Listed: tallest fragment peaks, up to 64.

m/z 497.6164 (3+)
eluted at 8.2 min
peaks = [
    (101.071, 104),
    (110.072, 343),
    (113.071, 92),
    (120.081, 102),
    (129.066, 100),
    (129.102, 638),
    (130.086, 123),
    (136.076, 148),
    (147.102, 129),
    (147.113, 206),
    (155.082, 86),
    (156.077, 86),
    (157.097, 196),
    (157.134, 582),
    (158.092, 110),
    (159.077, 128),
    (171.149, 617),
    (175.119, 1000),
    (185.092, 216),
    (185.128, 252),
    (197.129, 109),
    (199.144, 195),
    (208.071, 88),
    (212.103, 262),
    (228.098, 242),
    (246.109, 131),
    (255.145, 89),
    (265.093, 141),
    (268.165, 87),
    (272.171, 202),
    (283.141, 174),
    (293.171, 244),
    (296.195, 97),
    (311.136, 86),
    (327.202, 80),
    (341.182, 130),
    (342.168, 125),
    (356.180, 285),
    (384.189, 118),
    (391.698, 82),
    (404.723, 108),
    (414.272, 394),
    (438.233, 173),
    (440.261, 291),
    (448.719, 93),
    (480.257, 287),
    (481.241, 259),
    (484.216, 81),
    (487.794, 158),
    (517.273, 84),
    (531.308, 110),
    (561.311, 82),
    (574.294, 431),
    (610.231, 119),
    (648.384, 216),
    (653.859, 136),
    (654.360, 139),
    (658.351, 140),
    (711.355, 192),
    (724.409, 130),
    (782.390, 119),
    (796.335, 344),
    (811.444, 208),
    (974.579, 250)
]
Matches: {"LASSASPTKPHPGLK": 0.90}
Modifications: none
Monoisotopic mass: 1489.8253 Da
Matched intensity: 34%
Backbone bonds with an ion: 6 of 14
Residues whose order the peaks leave open: L1-A2, S3-A5, P7-K9, P10-H11, P12-L14
Annotation: 110.072 is immonium H, 129.102 is y1-H2O, 130.086 is y1-NH3, 147.113 is y1, 157.134 is a2, 185.128 is b2, 228.098 is ASS-H2O internal, 246.109 is ASS internal, 268.165 is PGL internal, 327.202 is PTK internal, 341.182 is b4-H2O, 414.272 is y4, 487.794 is y9++, 531.308 is y10++, 561.311 is PTKPH internal, 648.384 is y6, 653.859 is y13++, 654.360 is y13++ 13C, 974.579 is y9

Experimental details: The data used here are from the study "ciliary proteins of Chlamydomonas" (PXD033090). Sampled organism(s): Chlamydomonas reinhardtii. The study asks how different transition zone proteins control the protein composition of cilia in Chlamydomonas reinhardtii. Cilia were isolated from wild type and three transition zone mutants (tctn1, cep290, nphp4) and profiled by label-free proteomics. Sample conditions: strain: 21gr (CC-1690, mt+); genotype: wild type; material: cilia. Proteolytic enzyme: trypsin. Precursors were fragmented using HCD; instrument: Q Exactive HF.